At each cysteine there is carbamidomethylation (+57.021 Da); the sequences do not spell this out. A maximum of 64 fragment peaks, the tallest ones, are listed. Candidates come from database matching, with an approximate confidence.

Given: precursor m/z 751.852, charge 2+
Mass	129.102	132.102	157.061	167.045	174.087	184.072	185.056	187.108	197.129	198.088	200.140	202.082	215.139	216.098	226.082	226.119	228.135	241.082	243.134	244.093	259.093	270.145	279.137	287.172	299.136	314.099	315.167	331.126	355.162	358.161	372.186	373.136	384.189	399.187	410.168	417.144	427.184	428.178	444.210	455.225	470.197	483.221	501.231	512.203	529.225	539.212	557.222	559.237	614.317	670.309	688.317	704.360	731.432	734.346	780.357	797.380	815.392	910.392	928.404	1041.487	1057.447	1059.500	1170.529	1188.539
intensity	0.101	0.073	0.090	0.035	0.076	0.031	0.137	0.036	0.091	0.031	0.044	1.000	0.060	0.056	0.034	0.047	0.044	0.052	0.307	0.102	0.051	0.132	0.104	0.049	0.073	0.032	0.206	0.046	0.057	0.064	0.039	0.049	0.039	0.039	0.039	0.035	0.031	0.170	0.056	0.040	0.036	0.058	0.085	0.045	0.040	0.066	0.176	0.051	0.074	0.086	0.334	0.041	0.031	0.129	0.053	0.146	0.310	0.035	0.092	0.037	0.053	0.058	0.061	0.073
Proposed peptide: SNIEDKQPSNEEL (0.99)
Formula: C61H99N17O27 | Taxon: Caenorhabditis elegans | Observed mass: 1501.689 Da | Stretches of unproven order: S1-N2, K6-Q7, P8-E12
Matched peaks:
- y1, 132.102
- a2, 174.087
- b2-H2O, 184.072
- b2-NH3, 185.056
- internal-NI-CO, 200.140
- b2, 202.082
- internal-NE-CO, 216.098
- internal-NE-H2O, 226.082
- internal-QP, 226.119
- internal-NI, 228.135
- internal-EE-H2O, 241.082
- y2-H2O, 243.134
- internal-NE, 244.093
- internal-EE, 259.093
- a3, 287.172
- internal-PSN, 299.136
- b3, 315.167
- internal-SNE, 331.126
- internal-IED, 358.161
- internal-DKQ, 372.186
- internal-NEE, 373.136
- b4-NH3, 427.184
- internal-PSNE, 428.178
- b4, 444.210
- internal-EDKQ, 501.231
- internal-PSNEE, 557.222
- b5, 559.237
- b6-NH3, 670.309
- y6, 688.317
- b7-H2O, 797.380
- b7, 815.392
- y9-H2O, 1041.487
- y9, 1059.500
- y10-H2O, 1170.529
- y10, 1188.539

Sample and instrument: In terms of species, the sample is from Caenorhabditis elegans. Sample details: strain: syp-4::ha(ie29); gfp::cosa-1(meIs8); genotype: HA-tagged SYP-4, GFP-tagged COSA-1; material: meiotic nuclei from germline; time: young adult (48 hours after L1); medium: peptone-enriched nematode growth medium with E. coli OP50; treatment: bait: anti-HA antibody (SYP-4::HA); extract: anti-HA immunoprecipitation, in-gel digestion. Proteins were digested with chymotrypsin.